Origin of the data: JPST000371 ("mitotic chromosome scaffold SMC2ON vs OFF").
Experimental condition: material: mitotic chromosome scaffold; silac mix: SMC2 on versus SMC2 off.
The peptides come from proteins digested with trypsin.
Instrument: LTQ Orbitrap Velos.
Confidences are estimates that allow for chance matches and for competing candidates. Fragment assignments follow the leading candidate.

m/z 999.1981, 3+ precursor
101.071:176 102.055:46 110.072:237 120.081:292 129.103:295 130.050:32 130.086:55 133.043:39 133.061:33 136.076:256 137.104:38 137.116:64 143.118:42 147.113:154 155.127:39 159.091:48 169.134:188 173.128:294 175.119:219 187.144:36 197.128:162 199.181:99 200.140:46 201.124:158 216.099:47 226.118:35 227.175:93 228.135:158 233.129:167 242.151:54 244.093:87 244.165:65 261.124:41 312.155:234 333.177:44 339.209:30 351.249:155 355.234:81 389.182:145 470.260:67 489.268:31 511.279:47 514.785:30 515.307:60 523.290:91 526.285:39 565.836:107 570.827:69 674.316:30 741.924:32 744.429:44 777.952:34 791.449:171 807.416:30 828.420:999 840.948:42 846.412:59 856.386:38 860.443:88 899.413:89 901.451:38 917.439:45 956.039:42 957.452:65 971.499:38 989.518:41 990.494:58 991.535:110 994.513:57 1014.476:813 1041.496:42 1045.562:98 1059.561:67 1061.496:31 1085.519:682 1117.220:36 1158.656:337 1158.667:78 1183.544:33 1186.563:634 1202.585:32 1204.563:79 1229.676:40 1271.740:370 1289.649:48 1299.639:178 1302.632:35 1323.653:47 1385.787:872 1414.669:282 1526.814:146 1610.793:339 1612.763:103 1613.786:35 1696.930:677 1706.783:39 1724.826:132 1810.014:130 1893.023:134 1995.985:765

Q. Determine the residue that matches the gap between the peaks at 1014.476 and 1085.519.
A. The match is alanine (A): gap 71.043, residue mass 71.037.

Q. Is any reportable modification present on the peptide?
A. Yes, list a heavy SILAC label on R1, a heavy SILAC label on K2, carbamidomethylation on C25 and a heavy SILAC label on K28.

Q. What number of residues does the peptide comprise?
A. The peptide has 28 residues.

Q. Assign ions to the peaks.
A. y1+ +K(+8.01) = 155.127; y3+ +PV = 351.249; y4+ +C(+57.02) = 511.279; y7+ +PGY = 828.420; y8+ +E = 957.452; y9+ +G = 1014.476; y10+ +A = 1085.519; y11+ +T = 1186.563; y12+ +L = 1299.639; y13+ +D = 1414.669; y15+ +PV = 1610.793; y16+ +N = 1724.826; b4+ = 515.307; b10+ = 1045.562; b10++ = 523.290; b11+ +L = 1158.656; b12+ +L = 1271.740; b13+ +N = 1385.787; b14++ +P = 741.924; b15++ +V = 791.449; b16+ +D = 1696.930; b17+ +L = 1810.014; b18++ +T = 956.039; y1-H2O+ = 137.116; y25-H2O++ = 1289.649; b10-NH3++ = 514.785; b11-H2O++ = 570.827; b18-H2O+ = 1893.023; int(PV-CO) = 169.134; int(PV) = 197.128; int(LL-CO) = 199.181; int(LN-CO) = 200.140; int(LL) = 227.175; int(LN) = 228.135; int(PVD) = 312.155; int(PVDLT) = 526.285; Imm-E = 102.055; Imm-C(cam) = 133.043; Imm-Y = 136.076

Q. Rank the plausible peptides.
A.
* R(+10.01)K(+8.01)PDGTTTLGLLNPVDLTAGEPGYC(+57.02)PVK(+8.01) (very strong)

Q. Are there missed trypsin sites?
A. Zero.